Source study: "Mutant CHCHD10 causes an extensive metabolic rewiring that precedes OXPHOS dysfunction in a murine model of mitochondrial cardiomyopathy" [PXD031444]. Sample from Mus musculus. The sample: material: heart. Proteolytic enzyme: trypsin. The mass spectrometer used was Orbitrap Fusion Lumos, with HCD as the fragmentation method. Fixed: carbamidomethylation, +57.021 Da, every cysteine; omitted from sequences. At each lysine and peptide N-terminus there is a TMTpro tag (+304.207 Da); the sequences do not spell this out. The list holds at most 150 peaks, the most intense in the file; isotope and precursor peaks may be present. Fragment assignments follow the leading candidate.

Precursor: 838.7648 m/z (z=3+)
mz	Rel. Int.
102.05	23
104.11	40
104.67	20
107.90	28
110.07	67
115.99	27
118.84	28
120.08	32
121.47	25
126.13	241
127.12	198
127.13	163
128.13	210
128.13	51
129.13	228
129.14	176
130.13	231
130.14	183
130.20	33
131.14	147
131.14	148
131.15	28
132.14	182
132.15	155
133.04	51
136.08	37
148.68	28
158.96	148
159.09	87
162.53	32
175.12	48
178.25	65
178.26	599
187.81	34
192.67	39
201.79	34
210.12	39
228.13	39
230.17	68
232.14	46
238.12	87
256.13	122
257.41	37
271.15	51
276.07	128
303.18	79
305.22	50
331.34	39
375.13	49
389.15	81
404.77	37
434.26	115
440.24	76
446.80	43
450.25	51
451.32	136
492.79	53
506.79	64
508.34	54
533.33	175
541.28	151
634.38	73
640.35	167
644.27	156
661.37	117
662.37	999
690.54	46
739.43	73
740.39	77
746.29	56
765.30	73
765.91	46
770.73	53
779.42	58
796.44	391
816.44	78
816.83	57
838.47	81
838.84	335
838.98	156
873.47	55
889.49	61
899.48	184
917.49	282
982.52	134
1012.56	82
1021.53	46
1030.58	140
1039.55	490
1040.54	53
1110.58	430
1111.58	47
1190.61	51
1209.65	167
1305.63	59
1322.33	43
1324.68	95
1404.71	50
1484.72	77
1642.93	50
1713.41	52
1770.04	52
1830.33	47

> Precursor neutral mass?
Result 2513.273 Da; calc: (m/z − 1.00728) × 3.

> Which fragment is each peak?
102.05 = E immonium, 110.07 = H immonium, 126.13 = reporter ion, 127.12 = reporter ion, 127.13 = reporter ion, 128.13 = reporter ion, 128.13 = reporter ion, 129.13 = reporter ion, 129.14 = reporter ion, 130.13 = reporter ion, 130.14 = reporter ion, 131.14 = reporter ion, 131.14 = reporter ion, 131.15 = reporter ion, 132.14 = reporter ion, 132.15 = reporter ion, 133.04 = C(cam) immonium, 159.09 = W immonium, 175.12 = y1, 228.13 = internal VAG, 232.14 = y2, 238.12 = internal PGT-H2O, 256.13 = internal PGT, 271.15 = y5²⁺, 276.07 = internal CD, 303.18 = y3, 305.22 = intact tag, 375.13 = internal CDV, 389.15 = internal LCD, 434.26 = b1, 440.24 = y4, 533.33 = b2, 541.28 = y5, 634.38 = a3, 640.35 = y6, 644.27 = internal PGTLCD, 662.37 = b3, 739.43 = y7, 779.42 = y8-NH3, 796.44 = y8, 816.44 = b5, 889.49 = a6, 899.48 = b6-H2O, 917.49 = b6, 982.52 = y9, 1012.56 = b7-H2O, 1021.53 = y10-H2O, 1030.58 = b7, 1039.55 = y10, 1110.58 = y11, 1111.58 = y11 M+1, 1190.61 = b8, 1209.65 = y12, 1305.63 = b9, 1324.68 = y13, 1404.71 = b10, 1484.72 = y14

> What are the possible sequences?
EVEPGTLCDVAGWGVVTHAGR
Confidence in the match: secure, 99%

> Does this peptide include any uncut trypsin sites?
The peptide contains none.

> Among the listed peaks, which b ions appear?
b1, b2, b3, b5, b6, b7, b8, b9 and b10.

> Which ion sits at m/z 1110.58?
The ion y11 accounts for m/z 1110.58: the last 11 residues (AGWGVVTHAGR), charge 1+.

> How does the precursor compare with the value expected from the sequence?
m/z (calc) = 838.7625; error = +2.7 ppm.